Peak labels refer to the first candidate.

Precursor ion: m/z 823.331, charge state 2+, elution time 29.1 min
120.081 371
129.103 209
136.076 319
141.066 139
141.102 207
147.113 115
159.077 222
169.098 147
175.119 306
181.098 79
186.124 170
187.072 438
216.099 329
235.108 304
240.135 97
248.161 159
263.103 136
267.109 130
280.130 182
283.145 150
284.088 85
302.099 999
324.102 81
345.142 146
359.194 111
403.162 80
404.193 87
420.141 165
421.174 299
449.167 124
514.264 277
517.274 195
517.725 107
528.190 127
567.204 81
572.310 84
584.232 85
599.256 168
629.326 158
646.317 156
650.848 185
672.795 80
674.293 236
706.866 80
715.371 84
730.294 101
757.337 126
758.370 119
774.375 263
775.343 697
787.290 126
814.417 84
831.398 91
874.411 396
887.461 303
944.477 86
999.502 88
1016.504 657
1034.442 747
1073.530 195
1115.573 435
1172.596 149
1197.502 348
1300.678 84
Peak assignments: 147.11 y1; 248.16 y2; 514.26 y4; 674.29 y5; 775.34 y6; 874.41 y7; 1034.44 y8; 517.73 y8++; 1197.50 y9; 599.26 y9++; 672.80 y10++; 187.07 b2; 302.10 b3; 449.17 b4; 129.10 y1-H2O; 359.19 y3-H2O; 757.34 y6-H2O; 284.09 b3-H2O; 159.08 a2; 421.17 a4; 235.11 int(DF-CO); 263.10 int(DF); 267.11 int(HE); 324.10 int(YC(+57.02)); 528.19 int(TC(+57.02)HE); 120.08 imm. F; 136.08 imm. Y
Match: GEDFYC(+57.02)VTC(+57.02)HETK
Certainty: very strong
Mods: carbamidomethylation on C6 and carbamidomethylation on C9
Chemical formula: C69H100N18O25S2
Theoretical neutral mass: 1644.6548 Da
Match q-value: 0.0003
Protein's organism: Homo sapiens
Neutral mass: 1644.647 Da

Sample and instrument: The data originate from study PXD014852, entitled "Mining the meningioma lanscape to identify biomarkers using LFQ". Sample organism: Homo sapiens. Digestion protease: trypsin. Spectra were acquired by HCD fragmentation; the instrument was Q Exactive.